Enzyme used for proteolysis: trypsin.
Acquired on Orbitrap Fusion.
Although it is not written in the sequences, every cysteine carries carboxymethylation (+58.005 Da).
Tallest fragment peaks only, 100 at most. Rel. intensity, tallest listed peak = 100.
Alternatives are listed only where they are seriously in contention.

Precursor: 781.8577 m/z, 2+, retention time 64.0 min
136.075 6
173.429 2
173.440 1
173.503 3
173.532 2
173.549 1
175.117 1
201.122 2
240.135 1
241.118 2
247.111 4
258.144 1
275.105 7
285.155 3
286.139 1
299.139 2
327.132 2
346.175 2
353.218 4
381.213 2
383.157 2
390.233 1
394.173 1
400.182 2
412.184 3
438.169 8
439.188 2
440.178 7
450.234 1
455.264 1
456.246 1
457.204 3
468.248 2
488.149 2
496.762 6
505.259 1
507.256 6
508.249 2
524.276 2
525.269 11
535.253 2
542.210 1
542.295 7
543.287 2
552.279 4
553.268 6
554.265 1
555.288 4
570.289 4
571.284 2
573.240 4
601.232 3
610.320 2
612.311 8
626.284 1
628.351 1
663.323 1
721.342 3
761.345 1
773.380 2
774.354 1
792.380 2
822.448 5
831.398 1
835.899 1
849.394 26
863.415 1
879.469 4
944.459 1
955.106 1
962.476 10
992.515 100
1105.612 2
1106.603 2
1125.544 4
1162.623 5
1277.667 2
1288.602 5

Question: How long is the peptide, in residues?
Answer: 14 amino acid residues.

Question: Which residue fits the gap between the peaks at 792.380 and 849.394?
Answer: Observed 57.014, residue mass 57.021, matched to glycine (G).

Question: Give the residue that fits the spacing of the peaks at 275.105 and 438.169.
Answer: A difference of 163.064 is observed; it matches tyrosine (Y), residue mass 163.063.

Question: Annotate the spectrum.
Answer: imm Y = 136.075 | a2+ = 247.111 | b2+ = 275.105 | y4+ = 390.233 | b3+ = 438.169 | int. CYY = 488.149 | y5+ = 505.259 | y11-H2O++ = 554.265 | a4+ = 573.240 | b4+ = 601.232 | y7+ = 721.342 | y8-H2O+ = 774.354 | y8+ = 792.380 | y9+ = 849.394 | y10-H2O+ = 944.459 | y10+ = 962.476 | y11+ = 1125.544 | y12+ = 1288.602

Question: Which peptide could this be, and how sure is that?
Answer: LCYYIGATDDAATK, 0.99

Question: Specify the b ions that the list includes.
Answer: b2, b3 and b4.

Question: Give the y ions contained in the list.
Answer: y4, y5, y7, y8, y9, y10, y11 and y12.